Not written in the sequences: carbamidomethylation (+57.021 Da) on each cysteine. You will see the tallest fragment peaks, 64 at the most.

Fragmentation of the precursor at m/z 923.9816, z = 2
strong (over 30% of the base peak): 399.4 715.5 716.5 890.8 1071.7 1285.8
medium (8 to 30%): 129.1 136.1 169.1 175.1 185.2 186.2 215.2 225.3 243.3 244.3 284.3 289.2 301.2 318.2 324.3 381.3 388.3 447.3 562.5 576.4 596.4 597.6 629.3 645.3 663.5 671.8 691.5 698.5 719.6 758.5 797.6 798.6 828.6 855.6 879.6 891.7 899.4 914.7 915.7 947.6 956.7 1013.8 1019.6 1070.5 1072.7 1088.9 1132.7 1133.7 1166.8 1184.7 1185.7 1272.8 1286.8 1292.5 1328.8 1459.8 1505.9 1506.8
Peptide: [+42.0106]-LSVGYTLDQIPNDITR
Certainty: 0.80
Fragment matches: 136.1 Y immonium, 175.1 y1, 215.2 a2, 225.3 b2-H2O, 243.3 b2, 324.3 b3-H2O, 381.3 b4-H2O, 399.4 b4, 562.5 b5, 645.3 b6-H2O, 663.5 b6, 698.5 y6-NH3, 715.5 y6, 716.5 y6 isotope, 758.5 b7-H2O, 828.6 y7, 956.7 y8, 1019.6 b9, 1071.7 y9, 1072.7 y9 isotope, 1132.7 b10, 1133.7 b10 isotope, 1166.8 y10-H2O, 1184.7 y10, 1185.7 y10 isotope, 1285.8 y11, 1286.8 y11 isotope, 1505.9 y13, 1506.8 y13 isotope

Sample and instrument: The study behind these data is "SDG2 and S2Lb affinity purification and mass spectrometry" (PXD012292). Taxon: Arabidopsis thaliana. Sample details: material: seedlings; time: 10 days old. Protein digestion was performed with trypsin. Instrument: Orbitrap Fusion. The fragment scans are low resolution (about ±0.5 m/z).